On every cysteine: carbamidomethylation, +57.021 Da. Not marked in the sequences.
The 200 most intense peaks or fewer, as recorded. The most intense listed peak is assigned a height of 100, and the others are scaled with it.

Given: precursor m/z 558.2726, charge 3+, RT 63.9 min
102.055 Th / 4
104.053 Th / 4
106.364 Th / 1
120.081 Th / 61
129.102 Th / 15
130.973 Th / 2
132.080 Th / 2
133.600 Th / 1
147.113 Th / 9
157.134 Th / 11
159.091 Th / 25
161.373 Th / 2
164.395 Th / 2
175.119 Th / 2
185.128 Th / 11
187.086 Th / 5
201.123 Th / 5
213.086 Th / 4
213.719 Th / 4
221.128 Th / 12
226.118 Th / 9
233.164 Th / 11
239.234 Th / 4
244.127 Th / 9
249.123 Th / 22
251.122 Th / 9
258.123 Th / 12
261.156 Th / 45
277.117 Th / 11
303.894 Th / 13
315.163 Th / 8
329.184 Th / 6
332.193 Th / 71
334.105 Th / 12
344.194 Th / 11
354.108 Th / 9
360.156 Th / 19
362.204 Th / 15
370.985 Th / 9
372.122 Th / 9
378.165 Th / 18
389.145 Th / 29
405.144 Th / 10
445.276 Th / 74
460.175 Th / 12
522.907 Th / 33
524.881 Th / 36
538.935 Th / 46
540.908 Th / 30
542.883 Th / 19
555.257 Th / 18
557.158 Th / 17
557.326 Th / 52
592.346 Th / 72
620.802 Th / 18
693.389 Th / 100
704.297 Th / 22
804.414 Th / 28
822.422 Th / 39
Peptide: IAWSDMFETFLANK (0.99)
PTMs: none; Chemical formula: C78H113N17O22S; Intensity explained: 67%; Bond coverage: 9 of 13; Source protein: 2-oxoglutarate dehydrogenase, mitochondrial (PPAR00522_LOCUS21743, A0A7S0YTI5); Observed mass: 1671.796 Da; Order not shown by the fragments: I1-A2, W3-M6
What each peak is:
ion	m/z
y1	147.113
y2	261.156
y3	332.193
y4	445.276
y5	592.346
y6	693.389
y7	822.422
b2	185.128
b6	704.297
y1-H2O	129.102
y2-NH3	244.127
y3-NH3	315.163
y7-H2O	804.414
b5-H2O	555.257
a2	157.134
TF-CO internal	221.128
TF internal	249.123
AW internal	258.123
FE internal	277.117
SDM internal	334.105
TFL-H2O internal	344.194
FET-H2O internal	360.156
TFL internal	362.204
FET internal	378.165
WSD internal	389.145
E immonium	102.055
M immonium	104.053
F immonium	120.081
W immonium	159.091

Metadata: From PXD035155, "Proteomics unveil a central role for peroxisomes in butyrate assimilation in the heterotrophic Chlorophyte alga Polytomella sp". Sample source (organism): Polytomella sp. SAG 198.80. Sample conditions: strain: SAG 198.80; material: cells; medium: HAP medium with acetate (1 gC/L); time: exponential growth phase. The protein sample was treated with trypsin for digestion. The peptides were measured on Q Exactive HF.